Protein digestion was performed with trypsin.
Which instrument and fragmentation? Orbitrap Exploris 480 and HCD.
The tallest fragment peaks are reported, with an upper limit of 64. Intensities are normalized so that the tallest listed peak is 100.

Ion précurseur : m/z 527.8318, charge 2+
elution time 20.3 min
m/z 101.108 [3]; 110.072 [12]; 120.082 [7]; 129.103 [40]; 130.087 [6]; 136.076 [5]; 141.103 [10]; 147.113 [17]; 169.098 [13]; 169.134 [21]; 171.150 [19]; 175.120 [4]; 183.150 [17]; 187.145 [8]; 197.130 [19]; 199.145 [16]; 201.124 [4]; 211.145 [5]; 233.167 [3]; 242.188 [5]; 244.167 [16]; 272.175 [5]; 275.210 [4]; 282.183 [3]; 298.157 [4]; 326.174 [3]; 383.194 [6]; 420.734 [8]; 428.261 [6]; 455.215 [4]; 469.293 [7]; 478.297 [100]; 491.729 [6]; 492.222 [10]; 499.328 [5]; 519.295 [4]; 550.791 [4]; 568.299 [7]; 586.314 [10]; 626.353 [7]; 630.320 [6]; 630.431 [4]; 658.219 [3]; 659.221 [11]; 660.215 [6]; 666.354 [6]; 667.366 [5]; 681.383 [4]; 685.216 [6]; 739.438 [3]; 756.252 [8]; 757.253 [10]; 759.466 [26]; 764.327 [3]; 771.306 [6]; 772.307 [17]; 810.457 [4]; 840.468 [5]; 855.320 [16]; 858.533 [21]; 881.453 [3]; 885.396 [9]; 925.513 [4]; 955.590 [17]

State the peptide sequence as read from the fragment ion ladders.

The precursor ion (m/z 527.8318, charge 2+) has a neutral mass of 1053.649 Da.

y ions in order from the C-terminus, measured from water plus a proton (19.018):
y1 147.113: +128.095 = K
y2 275.210: +128.097 = K
y? 759.466: +484.256 = an unread stretch
y? 858.533: +99.067 = V
y? 955.590: +97.057 = P
Mass difference, last y ion to MH+: 99.07 = V

b series, N-terminal end first, starting from the mass of a proton (1.007):
b2 197.130: +196.123 = a gap, perhaps P + V
b? 667.366: +470.236 = an unread stretch
Step from the final b ion to the whole peptide (MH+ - H2O): 369.28 = an unread stretch

From b 667.366, y 759.466 and the neutral mass: 371.17 = an unread stretch
From b 667.366, y 275.210 and the neutral mass: 113.09 = L/I

These steps get as far as VPV(371.17 Da)LKK, leaving the gaps open. L is written for L/I.

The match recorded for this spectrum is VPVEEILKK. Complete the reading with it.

EEI weighs 371.169, for the gap of 371.17.
Calculated mass 1053.643 Da; observed 1053.649 Da.

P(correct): 99%
What each peak is: 147.11 [y1], 275.21 [y2], 759.47 [y6], 858.53 [y7], 955.59 [y8], 478.30 [y8^2], 197.13 [b2], 667.37 [b6], 129.10 [y1-H2O], 130.09 [y1-NH3], 469.29 [y8-H2O^2], 169.13 [a2], 326.17 [int PVE], 455.22 [int PVEE], 568.30 [int PVEEI], 681.38 [int PVEEIL], 101.11 [immonium K]